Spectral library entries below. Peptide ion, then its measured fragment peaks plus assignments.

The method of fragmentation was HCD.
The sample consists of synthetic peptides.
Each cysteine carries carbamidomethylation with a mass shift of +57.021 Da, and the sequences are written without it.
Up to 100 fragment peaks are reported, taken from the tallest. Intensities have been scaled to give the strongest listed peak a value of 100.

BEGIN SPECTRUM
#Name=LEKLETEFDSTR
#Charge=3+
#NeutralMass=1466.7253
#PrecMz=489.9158
Product m/z	intensity	assignment
102.055	2	immonium E
120.081	44	immonium F
129.103	10
130.050	1
175.119	4	y1
197.129	1
203.103	3	int(ET-CO)
213.088	3	int(ET-H2O)
215.139	27	a2
231.098	8	int(ET)
231.113	3
235.108	3	int(FD-CO)
239.617	4	y4++
240.135	6	int(EK-H2O)
243.134	24	b2
258.145	2	int(EK)
259.108	2
261.145	1
263.103	7	int(FD)
276.167	7	y2
293.184	2
304.146	5	y5-H2O++
307.182	2	b5++
313.151	42	y5++
334.703	2
335.196	1
339.695	1
343.709	6
348.701	9	b6-H2O++
350.657	1
353.219	2	b3-H2O
357.706	11	b6++
359.662	2
363.199	54	y3
368.668	1	y6-H2O++
371.230	7	b3
374.136	2
377.673	2	y6++
390.711	2
399.225	6
400.214	2
404.217	5
408.230	15
413.222	15	b7-H2O++
419.191	3	y7-H2O++
422.227	24	b7++
428.197	4	y7++
454.267	3
460.216	3	y4-H2O
464.250	2
466.304	2	b4-H2O
469.238	5
471.906	1
472.278	4	int(KLET)
472.760	3
473.224	1	int(LETE)
477.910	10
478.227	100	y4
478.578	3
481.765	7
482.264	8
483.612	1
483.913	23	precursor-H2O+++
484.310	4	b4
486.757	3	b8-H2O++
495.762	4	b8++
500.273	3	int(EKLE)
544.270	2	b9-H2O++
553.276	4	b9++
565.300	2
573.326	2
583.310	6
585.362	2	a5
595.297	1
595.347	3	b5-H2O
601.321	12
604.303	8	y10-H2O++
607.285	2	y5-H2O
613.308	39	y10++
613.358	9	b5
625.295	82	y5
646.812	2
659.819	5
668.825	20	y11-H2O++
677.830	33	y11++
696.395	6	b6-H2O
712.353	3
714.406	9	b6
730.364	4
736.328	4	y6-H2O
748.391	1
754.339	10	y6
807.428	1
825.437	5	b7-H2O
843.448	19	b7
855.387	4	y7
863.416	2
984.431	3	y8
992.457	1
1097.514	3	y9
END SPECTRUM
Assignment confidence: 99%